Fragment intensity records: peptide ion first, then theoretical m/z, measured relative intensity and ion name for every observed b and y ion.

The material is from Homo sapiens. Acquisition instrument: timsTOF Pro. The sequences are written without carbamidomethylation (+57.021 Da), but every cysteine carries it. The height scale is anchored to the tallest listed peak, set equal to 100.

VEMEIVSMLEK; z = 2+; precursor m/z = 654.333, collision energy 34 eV
```text
607.312 (rel. 100) [y5+]
706.380 (rel. 39) [y6+]
520.280 (rel. 29) [y4+]
1079.547 (rel. 29) [y9+]
389.239 (rel. 29) [y3+]
360.159 (rel. 27) [b3+]
1208.590 (rel. 24) [y10+]
489.201 (rel. 24) [b4+]
948.507 (rel. 20) [y8+]
819.464 (rel. 19) [y7+]
701.354 (rel. 16) [b6+]
```

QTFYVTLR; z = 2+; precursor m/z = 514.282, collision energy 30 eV
```text
651.382 (rel. 100) [y5+]
899.499 (rel. 65) [y7+]
389.251 (rel. 55) [y3+]
488.319 (rel. 53) [y4+]
798.451 (rel. 42) [y6+]
```

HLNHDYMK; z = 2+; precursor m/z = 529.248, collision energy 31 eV
```text
617.279 (rel. 100) [b5+]
780.342 (rel. 77) [b6+]
502.252 (rel. 77) [b4+]
556.244 (rel. 73) [y4+]
920.429 (rel. 70) [y7+]
441.217 (rel. 64) [y3+]
693.302 (rel. 40) [y5+]
807.345 (rel. 40) [y6+]
278.153 (rel. 33) [y2+]
911.383 (rel. 28) [b7+]
```

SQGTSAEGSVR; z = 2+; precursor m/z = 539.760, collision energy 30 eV
```text
805.332 (rel. 100) [b9+]
547.283 (rel. 82) [y5+]
618.321 (rel. 64) [y6+]
418.241 (rel. 61) [y4+]
863.422 (rel. 60) [y9+]
705.353 (rel. 57) [y7+]
806.400 (rel. 52) [y8+]
532.236 (rel. 41) [b6+]
```

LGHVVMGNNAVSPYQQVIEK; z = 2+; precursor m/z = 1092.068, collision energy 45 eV
```text
1092.562 (rel. 100) [b11+]
308.172 (rel. 72) [b3+]
1190.642 (rel. 71) [y10+]
506.309 (rel. 53) [b5+]
407.240 (rel. 48) [b4+]
1091.573 (rel. 48) [y9+]
488.308 (rel. 46) [y4+]
```

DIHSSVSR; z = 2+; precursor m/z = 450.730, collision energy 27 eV
```text
361.219 (rel. 100) [y3+]
366.177 (rel. 66) [b3+]
535.283 (rel. 56) [y5+]
448.251 (rel. 49) [y4+]
672.342 (rel. 36) [y6+]
```

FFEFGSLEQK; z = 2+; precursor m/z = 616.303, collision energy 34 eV
```text
808.420 (rel. 100) [y7+]
661.352 (rel. 92) [y6+]
1084.531 (rel. 67) [y9+]
424.187 (rel. 56) [b3+]
404.214 (rel. 46) [y3+]
604.330 (rel. 45) [y5+]
937.463 (rel. 42) [y8+]
```

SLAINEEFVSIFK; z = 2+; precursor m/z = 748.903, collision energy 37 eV
```text
272.160 (rel. 100) [b3+]
593.366 (rel. 82) [y5+]
1112.562 (rel. 75) [y9+]
494.297 (rel. 73) [y4+]
628.330 (rel. 69) [b6+]
407.265 (rel. 67) [y3+]
740.434 (rel. 63) [y6+]
294.181 (rel. 59) [y2+]
1225.646 (rel. 52) [y10+]
385.245 (rel. 51) [b4+]
499.287 (rel. 44) [b5+]
1296.683 (rel. 44) [y11+]
869.477 (rel. 34) [y7+]
998.519 (rel. 33) [y8+]
```

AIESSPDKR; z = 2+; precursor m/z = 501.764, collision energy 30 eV
```text
303.214 (rel. 100) [y2+]
818.400 (rel. 63) [y7+]
515.294 (rel. 62) [y4+]
585.288 (rel. 61) [b6+]
689.358 (rel. 58) [y6+]
602.326 (rel. 52) [y5+]
931.484 (rel. 38) [y8+]
```

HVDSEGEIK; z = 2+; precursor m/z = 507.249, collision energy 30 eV
```text
777.362 (rel. 100) [y7+]
662.336 (rel. 51) [y6+]
237.135 (rel. 47) [b2+]
876.431 (rel. 38) [y8+]
352.162 (rel. 34) [b3+]
575.304 (rel. 10) [y5+]
```

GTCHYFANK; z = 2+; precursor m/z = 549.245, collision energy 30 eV
```text
642.325 (rel. 100) [y5+]
766.298 (rel. 88) [b6+]
479.261 (rel. 87) [y4+]
779.383 (rel. 64) [y6+]
939.414 (rel. 59) [y7+]
261.156 (rel. 55) [y2+]
837.335 (rel. 46) [b7+]
619.229 (rel. 42) [b5+]
951.378 (rel. 36) [b8+]
```